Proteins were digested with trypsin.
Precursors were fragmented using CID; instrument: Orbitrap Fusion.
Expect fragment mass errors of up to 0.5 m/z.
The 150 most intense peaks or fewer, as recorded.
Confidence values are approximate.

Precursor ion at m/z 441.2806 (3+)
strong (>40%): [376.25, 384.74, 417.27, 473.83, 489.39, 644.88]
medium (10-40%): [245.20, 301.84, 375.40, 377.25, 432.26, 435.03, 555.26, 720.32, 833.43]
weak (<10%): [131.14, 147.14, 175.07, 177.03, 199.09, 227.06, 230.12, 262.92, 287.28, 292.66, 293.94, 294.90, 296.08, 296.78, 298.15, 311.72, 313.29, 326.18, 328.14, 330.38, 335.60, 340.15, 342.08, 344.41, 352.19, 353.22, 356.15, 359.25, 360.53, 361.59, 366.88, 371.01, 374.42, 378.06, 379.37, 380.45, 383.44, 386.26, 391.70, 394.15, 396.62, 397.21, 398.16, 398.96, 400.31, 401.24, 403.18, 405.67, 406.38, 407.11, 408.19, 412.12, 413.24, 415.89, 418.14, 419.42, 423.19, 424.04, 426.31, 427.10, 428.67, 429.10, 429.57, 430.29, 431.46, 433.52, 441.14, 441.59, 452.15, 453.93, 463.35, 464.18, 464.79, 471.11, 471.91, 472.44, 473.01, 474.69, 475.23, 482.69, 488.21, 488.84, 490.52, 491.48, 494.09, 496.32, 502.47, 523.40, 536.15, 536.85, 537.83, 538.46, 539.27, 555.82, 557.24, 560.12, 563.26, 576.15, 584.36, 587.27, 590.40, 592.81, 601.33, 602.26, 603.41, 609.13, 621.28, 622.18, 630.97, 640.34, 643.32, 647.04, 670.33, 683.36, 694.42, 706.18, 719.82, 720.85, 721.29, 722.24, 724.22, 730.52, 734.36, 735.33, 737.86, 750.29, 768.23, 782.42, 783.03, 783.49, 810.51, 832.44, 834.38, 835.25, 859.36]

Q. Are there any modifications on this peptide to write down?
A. Reportable modification: yes; a TMT 6/10/11-plex tag on the N-terminus and a TMT 6/10/11-plex tag on K7.

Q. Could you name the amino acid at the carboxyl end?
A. K (lysine).

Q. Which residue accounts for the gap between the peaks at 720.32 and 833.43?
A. The spacing of 113.11 matches leucine or isoleucine (L/I), whose residue mass is 113.08.

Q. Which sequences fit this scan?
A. [+229.1629]-LDDFLIK[+229.1629]
P(correct): 0.95

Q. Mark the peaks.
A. y(2)(2+) at 245.20, y(3)(2+) at 301.84, y(4)(2+) at 375.40, y(1) at 376.25, y(1) 13C at 377.25, b(5)(2+) at 417.27, a(2) at 430.29, b(6)(2+) at 473.83, y(2) at 489.39, b(3)-H2O at 555.26, b(4) at 720.32, b(5) at 833.43, b(5) 13C at 834.38

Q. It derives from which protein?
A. DNA-binding protein H-NS (hns, P0ACG0), residues 130 to 136.

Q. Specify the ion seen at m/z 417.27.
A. The peak at m/z 417.27 is b(5)(2+): the first 5 residues (LDDFL), charge 2+.

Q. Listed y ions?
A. y1, y2, y3 and y4.